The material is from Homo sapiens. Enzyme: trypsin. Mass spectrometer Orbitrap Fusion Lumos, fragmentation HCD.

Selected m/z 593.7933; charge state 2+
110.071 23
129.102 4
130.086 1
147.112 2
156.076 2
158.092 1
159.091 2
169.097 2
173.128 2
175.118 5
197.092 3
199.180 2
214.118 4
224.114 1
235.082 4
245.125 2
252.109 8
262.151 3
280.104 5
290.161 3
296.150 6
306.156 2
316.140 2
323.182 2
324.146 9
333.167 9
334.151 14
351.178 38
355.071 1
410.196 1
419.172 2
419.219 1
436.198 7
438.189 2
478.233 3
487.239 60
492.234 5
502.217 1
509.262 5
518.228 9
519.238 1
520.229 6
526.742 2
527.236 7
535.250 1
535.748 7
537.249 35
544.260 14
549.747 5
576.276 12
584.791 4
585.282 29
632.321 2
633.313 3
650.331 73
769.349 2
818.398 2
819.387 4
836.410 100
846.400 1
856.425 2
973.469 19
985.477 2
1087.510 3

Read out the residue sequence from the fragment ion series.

With a charge of 2+, the precursor at m/z 593.7933 amounts to 1185.572 Da as a neutral molecule.

Reading the y ions from the C-terminus, with water plus a proton (19.018) as the start:
y1 175.118: +156.100 = R
y2 262.151: +87.033 = S
y? 436.198: +174.047 = perhaps S + S
y? 836.410: +400.212 = a gap, not read here
y? 973.469: +137.059 = H
y? 1087.510: +114.041 = N
Beyond the last y ion, up to the whole peptide (MH+): 99.07 = V

b ions read from the N-terminal end; the starting point is a proton (1.007):
b2 214.118: +213.111 = a gap that may be G + R, or N + V (this step gives no order)
b3 351.178: +137.060 = H

Combined: VNH<400.212><174.047>SR. These steps give only the mass of each gap.

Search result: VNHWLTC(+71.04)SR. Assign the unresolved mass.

400.212 = WLT (calculated 400.211)
174.047 = C(+71.04) (calculated 174.046)
Whole peptide: calculated 1185.571 Da, measured 1185.572.

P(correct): 0.90
Explained peaks: y(6) 836.410 | y(7)^2 487.239 | b(3) 351.178 | precursor-17^2 585.282 | Imm-H 110.071 | y(7) 973.469 | y(8)^2 544.260 | b(3)-17 334.151 | int HW 324.146 | b(3)-18 333.167 | int NH 252.109 | y(8)-17^2 535.748 | y(3) 436.198 | int HW-28 296.150 | b(4)-17 520.229 | y(1) 175.118 | y(6)-17 819.387 | precursor-18^2 584.791 | b(2) 214.118 | b(2)-17 197.092 | b(5)-17 633.313 | y(7)-18^2 478.233 | y(2) 262.151 | y(8) 1087.510 | Imm-W 159.091 | int NHW 438.189 | a(3) 323.182 | y(6)-18 818.398 | y(3)-17 419.172 | y(2)-17 245.125 | int NH-28 224.114 | y(4)-18 519.238 | y(1)-17 158.092 | y(8)-18^2 535.250 | y(6)-17^2 410.196